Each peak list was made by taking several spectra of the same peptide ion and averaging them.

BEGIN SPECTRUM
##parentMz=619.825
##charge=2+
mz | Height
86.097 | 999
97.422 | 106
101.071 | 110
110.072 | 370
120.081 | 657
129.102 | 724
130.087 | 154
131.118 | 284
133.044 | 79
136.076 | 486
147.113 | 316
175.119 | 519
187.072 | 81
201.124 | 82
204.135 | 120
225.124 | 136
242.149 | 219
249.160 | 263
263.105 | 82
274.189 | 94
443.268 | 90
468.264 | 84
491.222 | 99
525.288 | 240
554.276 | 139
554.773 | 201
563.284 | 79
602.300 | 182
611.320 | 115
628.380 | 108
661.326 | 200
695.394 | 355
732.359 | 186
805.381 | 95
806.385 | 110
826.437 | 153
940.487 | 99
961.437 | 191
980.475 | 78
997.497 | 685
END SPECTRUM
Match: LQGNMGIGH(cam)VR (99%)
Modified residues: carbamidomethylation on H9; Intensity explained: 48%; Stretches of unproven order: G6-I7
Ion assignments: [(86.097, "L/I immonium"), (101.071, "Q immonium"), (110.072, "H immonium"), (175.119, "y1"), (225.124, "b2-NH3"), (242.149, "b2"), (274.189, "y2"), (468.264, "y3"), (525.288, "y4"), (554.773, "y10-NH3^2"), (563.284, "y10^2"), (611.320, "precursor-NH3^2"), (695.394, "y6"), (826.437, "y7"), (940.487, "y8"), (980.475, "y9-NH3"), (997.497, "y9")]

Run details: Sampled organism(s): Escherichia coli. Precursor fragmentation: HCD.